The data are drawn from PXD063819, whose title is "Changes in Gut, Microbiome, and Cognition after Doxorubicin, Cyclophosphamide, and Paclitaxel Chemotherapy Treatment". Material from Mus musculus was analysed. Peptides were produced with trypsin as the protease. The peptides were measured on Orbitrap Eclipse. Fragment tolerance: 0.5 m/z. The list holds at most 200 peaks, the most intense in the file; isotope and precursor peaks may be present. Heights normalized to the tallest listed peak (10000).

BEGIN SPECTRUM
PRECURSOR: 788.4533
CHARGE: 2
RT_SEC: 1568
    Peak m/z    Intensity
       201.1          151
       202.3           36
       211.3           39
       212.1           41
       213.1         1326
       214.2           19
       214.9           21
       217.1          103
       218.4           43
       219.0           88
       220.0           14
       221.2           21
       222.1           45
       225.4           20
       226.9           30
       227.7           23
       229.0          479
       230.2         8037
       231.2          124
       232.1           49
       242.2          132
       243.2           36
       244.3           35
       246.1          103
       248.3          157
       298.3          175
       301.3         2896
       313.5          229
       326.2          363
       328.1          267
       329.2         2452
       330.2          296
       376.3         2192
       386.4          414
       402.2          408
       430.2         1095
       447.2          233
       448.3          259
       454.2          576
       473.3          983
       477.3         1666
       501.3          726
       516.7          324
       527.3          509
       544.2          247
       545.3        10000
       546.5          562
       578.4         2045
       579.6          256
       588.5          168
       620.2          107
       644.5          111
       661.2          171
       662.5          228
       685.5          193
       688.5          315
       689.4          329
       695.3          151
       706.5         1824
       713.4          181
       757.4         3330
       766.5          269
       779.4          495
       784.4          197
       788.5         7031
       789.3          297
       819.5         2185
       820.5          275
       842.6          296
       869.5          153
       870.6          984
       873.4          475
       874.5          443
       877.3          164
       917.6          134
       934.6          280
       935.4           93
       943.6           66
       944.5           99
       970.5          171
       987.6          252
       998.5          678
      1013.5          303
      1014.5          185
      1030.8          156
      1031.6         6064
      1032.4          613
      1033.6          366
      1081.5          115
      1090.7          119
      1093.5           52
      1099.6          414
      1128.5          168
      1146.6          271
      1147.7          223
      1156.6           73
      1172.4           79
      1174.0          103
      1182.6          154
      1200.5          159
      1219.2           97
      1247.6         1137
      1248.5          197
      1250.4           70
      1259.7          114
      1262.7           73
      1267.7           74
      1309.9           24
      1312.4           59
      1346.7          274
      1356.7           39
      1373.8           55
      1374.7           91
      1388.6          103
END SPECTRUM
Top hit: [TMT6plex]-VTDPDIQTTK[TMT6plex]
P(correct): 99%
Also possible: -
Mods: a TMT 6/10/11-plex tag on the N-terminus and a TMT 6/10/11-plex tag on K10; Matched intensity: 59%; Protein match: Serpin I2 (Serpini2, Q9JK88); Species: Mus musculus; Observed mass: 1574.892 Da; Stretches of unproven order: none
Assignments:
- 376.3: y1
- 477.3: y2
- 578.4: y3
- 706.5: y4
- 819.5: y5
- 934.6: y6
- 1031.6: y7
- 1146.6: y8
- 1247.6: y9
- 329.2: b1
- 430.2: b2
- 545.3: b3
- 757.4: b5
- 870.6: b6
- 998.5: b7
- 1099.6: b8
- 688.5: y4-H2O
- 689.4: y4-NH3
- 1013.5: y7-H2O
- 527.3: b3-H2O
- 301.3: a1
- 402.2: a2
- 779.4: parent-H2O 2+
- 546.5: b3 13C
- 820.5: y5 13C
- 935.4: y6 13C
- 1032.4: y7 13C
- 1147.7: y8 13C
- 1248.5: y9 13C